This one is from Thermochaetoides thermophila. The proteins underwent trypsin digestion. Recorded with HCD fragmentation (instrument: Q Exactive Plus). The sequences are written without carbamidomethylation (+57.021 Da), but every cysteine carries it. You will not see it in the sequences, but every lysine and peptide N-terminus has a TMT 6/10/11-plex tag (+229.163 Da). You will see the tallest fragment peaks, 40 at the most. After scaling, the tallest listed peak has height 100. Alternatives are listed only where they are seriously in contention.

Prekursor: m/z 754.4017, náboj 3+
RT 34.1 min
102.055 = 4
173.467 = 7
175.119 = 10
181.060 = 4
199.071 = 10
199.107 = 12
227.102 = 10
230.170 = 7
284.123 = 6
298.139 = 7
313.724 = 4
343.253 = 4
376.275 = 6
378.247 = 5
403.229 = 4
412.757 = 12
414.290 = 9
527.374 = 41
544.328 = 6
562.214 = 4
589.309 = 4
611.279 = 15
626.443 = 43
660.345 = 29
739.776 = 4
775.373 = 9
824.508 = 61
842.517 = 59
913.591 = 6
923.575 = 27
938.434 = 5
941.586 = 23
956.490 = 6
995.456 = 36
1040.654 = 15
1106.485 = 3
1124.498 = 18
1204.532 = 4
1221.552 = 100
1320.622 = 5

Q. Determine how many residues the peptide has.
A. It has 18 residues.

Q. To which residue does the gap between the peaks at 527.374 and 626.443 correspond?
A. The residue mass of valine (V) is 99.068, which matches the gap of 99.069.

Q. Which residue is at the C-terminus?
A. It is arginine (R).

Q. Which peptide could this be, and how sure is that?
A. LALVESVVPEGYDAWVER
Estimated confidence: high

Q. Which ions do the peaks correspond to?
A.
imm. E 102.055
y1 175.119
internal-PE-CO 199.107
internal-PE 227.102
tag ion 230.170
internal-PEG 284.123
b1 343.253
y3 403.229
b2 414.290
b3 527.374
internal-PEGYD 562.214
y4 589.309
y10++ 611.279
b4 626.443
y5 660.345
y6 775.373
b6-H2O 824.508
b6 842.517
a7 913.591
b7-H2O 923.575
y7 938.434
b7 941.586
y8 995.456
b8 1040.654
y9-H2O 1106.485
y9 1124.498
y10-NH3 1204.532
y10 1221.552
y11 1320.622

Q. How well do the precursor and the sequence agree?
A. theoretical_mz=754.4054; error=-4.8 ppm.

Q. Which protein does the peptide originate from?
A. NADH-ubiquinone oxidoreductase-like protein (CTHT_0029890, G0S8H4, Chaetomium thermophilum), residues 81 to 98.

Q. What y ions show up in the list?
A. y1, y3, y4, y5, y6, y7, y8, y9, y10 and y11.

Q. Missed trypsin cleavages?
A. Zero missed sites.